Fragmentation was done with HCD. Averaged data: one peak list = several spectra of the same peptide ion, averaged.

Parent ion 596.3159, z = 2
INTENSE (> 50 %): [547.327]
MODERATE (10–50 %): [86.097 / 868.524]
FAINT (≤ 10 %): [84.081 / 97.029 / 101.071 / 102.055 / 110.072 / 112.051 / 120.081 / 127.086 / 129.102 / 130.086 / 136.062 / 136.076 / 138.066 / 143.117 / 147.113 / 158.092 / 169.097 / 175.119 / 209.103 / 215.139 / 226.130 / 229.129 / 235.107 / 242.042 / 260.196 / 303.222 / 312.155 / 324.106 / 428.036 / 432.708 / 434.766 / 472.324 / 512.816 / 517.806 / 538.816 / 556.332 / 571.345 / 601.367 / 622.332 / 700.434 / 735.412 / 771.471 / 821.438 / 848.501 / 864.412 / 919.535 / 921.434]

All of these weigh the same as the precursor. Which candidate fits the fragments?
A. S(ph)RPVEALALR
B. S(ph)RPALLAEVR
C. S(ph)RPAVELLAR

C
Matched fragment ions of the b and y series: 7 for A, 7 for B and 9 for C.

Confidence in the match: high
What each peak is:
y1: 175.119
y4: 472.324
y5: 601.367
y6: 700.434
y7: 771.471
y8: 868.524
y8++: 434.766
y9++: 512.816
b2: 324.106
y1-NH3: 158.092
y2-NH3: 229.129
b2-H3PO4: 226.130
b6-H3PO4: 622.332
b7-H3PO4: 735.412
b8-H3PO4: 848.501
b9-H3PO4: 919.535
parent-H3PO4++: 547.327
PA internal: 169.097
immonium L/I: 86.097
immonium E: 102.055